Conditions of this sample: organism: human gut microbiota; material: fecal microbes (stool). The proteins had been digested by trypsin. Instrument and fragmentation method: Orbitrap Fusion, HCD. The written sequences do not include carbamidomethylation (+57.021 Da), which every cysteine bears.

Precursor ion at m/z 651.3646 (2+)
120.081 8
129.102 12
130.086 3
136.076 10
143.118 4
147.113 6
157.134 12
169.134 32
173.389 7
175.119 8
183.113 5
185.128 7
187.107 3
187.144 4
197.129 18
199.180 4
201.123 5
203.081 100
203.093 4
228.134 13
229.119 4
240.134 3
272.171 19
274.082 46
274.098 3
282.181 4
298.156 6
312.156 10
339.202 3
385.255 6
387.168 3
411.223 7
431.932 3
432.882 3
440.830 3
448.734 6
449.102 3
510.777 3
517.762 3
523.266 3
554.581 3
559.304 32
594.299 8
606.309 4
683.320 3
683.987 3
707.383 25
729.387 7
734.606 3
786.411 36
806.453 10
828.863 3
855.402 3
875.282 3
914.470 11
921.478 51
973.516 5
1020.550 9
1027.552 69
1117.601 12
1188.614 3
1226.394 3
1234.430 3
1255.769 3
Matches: unknown
Precursor neutral mass: 1300.715 Da